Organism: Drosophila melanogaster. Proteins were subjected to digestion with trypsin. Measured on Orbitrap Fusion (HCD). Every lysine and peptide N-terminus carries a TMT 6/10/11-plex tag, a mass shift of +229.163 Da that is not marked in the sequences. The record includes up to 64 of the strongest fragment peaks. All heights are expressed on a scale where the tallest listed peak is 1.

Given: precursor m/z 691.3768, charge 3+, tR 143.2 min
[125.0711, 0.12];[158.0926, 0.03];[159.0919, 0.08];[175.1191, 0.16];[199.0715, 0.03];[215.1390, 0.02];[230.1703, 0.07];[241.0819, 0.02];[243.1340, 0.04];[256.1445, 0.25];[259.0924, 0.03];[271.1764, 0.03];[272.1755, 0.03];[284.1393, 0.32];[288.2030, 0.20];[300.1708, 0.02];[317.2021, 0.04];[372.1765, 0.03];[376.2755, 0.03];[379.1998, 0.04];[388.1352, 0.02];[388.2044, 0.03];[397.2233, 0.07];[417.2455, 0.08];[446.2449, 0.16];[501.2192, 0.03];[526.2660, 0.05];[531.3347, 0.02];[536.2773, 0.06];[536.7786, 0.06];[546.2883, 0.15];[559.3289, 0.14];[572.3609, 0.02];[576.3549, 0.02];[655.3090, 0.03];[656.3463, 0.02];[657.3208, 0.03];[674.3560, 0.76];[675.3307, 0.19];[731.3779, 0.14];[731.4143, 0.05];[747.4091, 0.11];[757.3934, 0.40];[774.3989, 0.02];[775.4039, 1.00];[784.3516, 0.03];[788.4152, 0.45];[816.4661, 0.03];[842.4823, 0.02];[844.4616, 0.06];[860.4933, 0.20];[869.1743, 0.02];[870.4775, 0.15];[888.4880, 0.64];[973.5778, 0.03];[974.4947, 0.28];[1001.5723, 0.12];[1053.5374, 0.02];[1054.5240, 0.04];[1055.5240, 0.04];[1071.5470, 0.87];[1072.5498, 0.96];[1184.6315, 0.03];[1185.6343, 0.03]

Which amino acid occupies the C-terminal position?
The residue is arginine (R).

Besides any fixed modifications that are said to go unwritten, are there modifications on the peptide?
No, none to report.

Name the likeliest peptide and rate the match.
SELDTLIPWLEEELR
Estimated confidence: 0.99

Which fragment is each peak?
775.4039: b5; 1072.5498: y8 isotope; 1071.5470: y8; 674.3560: b4; 888.4880: b6; 788.4152: y6; 757.3934: y12++; 284.1393: PW internal; 974.4947: y7; 256.1445: PW-CO internal; 860.4933: a6; 288.2030: y2; 675.3307: y5; 446.2449: b2; 175.1191: y1; 870.4775: b6-H2O; 546.2883: y4; 559.3289: b3; 1001.5723: b7; 747.4091: a5; 159.0919: immonium W; 417.2455: y3; 397.2233: IPW internal; 230.1703: cleaved tag; 536.7786: y8++ isotope; 536.2773: y8++; 526.2660: PWLE internal; 1055.5240: y8-NH3 isotope; 317.2021: b1; 1054.5240: y8-NH3; 243.1340: EL internal; 271.1764: y2-NH3; 158.0926: y1-NH3; 501.2192: LEEE internal; 259.0924: EE internal; 784.3516: PWLEEE internal; 1185.6343: y9 isotope; 973.5778: a7; 655.3090: PWLEE internal; 657.3208: y5-H2O; 1184.6315: y9; 272.1755: WL-CO internal; 372.1765: LEE internal; 531.3347: a3; 388.1352: EEE internal; 215.1390: TL internal; 656.3463: b4-H2O; 1053.5374: y8-H2O; 300.1708: WL internal; 241.0819: EE-H2O internal

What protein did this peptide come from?
Heat shock protein 75 kDa, mitochondrial (Trap1, A1Z6L9), residues 564 to 578.

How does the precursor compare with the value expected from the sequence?
The mass error is +2.2 ppm, as the calculated m/z is 691.3753.

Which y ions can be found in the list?
y1, y2, y3, y4, y5, y6, y7, y8, y9 and y12.